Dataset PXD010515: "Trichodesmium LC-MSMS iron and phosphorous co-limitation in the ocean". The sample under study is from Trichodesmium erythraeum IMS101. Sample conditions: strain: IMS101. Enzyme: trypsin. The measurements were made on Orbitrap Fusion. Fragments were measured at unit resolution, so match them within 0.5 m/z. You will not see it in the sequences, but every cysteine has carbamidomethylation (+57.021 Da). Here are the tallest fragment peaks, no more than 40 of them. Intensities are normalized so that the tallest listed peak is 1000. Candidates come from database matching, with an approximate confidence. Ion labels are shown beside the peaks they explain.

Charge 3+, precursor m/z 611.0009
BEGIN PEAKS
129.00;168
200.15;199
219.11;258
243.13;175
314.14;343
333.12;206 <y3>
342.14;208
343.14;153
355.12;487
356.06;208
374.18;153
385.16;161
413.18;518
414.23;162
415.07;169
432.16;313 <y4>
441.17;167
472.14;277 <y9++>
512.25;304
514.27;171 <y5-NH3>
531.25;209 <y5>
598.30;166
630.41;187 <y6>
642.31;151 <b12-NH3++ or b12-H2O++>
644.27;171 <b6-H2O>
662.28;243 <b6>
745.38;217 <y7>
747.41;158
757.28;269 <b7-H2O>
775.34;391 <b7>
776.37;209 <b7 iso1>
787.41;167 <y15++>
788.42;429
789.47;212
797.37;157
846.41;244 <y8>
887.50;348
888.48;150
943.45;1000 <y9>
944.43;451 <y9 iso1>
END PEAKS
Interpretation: EKGVTM[Oxidation]LLPTDVVVADK
Confidence in the match: almost certain, 99%
Lower-ranked matches: -
Error: +0.0 ppm; Matched intensity: 47%; Bonds covered: 10 of 16; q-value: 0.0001; Neutral mass: 1829.981 Da